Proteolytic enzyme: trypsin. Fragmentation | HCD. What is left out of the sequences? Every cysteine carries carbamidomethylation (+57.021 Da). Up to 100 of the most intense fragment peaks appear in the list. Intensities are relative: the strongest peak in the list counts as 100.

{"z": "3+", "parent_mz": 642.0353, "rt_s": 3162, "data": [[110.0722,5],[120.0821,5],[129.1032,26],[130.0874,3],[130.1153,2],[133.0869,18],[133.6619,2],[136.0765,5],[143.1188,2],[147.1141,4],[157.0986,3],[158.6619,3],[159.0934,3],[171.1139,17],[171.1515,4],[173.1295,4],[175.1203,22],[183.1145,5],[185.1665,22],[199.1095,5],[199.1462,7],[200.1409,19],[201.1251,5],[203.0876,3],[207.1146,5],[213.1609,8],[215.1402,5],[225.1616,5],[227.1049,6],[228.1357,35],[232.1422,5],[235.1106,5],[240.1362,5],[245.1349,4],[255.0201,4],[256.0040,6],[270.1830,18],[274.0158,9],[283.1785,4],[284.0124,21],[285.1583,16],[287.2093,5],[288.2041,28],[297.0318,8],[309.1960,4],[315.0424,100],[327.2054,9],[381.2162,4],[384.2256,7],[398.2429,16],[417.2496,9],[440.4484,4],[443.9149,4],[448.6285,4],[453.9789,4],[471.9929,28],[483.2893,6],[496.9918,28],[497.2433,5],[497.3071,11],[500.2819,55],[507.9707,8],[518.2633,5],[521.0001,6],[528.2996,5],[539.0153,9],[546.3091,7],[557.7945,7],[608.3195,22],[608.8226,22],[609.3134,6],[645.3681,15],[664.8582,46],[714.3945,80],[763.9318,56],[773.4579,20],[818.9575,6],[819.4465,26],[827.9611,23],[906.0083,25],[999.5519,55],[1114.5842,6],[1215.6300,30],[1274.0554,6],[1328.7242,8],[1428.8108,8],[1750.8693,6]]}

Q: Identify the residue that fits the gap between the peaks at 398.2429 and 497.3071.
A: Peak-to-peak difference 99.0642; matches valine (V), residue mass 99.0684.

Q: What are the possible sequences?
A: {"LGVQVVITDPEKLDQ(+0.98)IR": "99%"}

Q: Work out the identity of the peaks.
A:
  714.39 y12++
  763.93 y13++
  500.28 y8++
  999.55 y8+
  664.86 y11++
  228.14 int VQ
  1215.63 y10+
  288.20 y2+
  819.45 y14-NH3++
  129.10 int GV-CO
  906.01 y16++
  827.96 y14++
  185.17 int VI-CO
  608.82 y10++ 13C
  175.12 y1+
  608.32 y10++
  773.46 y6+
  200.14 int VQ-CO
  270.18 b3+
  171.11 b2+
  285.16 int GVQ
  398.24 b4+
  645.37 y5+
  497.31 b5+
  327.21 int VQV
  417.25 y3+
  213.16 int VI
  1328.72 y11+
  557.79 y9++
  199.15 int VV
  384.23 int GVQV
  1114.58 y9+
  818.96 b15++
  227.10 int PE
  199.11 int PE-CO
  215.14 int IT
  381.22 b4-NH3+
  171.15 int VV-CO
  157.10 int GV
  143.12 a2+

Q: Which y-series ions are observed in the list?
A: y1, y2, y3, y5, y6, y8, y9, y10, y11, y12, y13, y14 and y16.

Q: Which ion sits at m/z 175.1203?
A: The identity of the m/z 175.1203 peak is y1+: the last residue (R), charge 1+.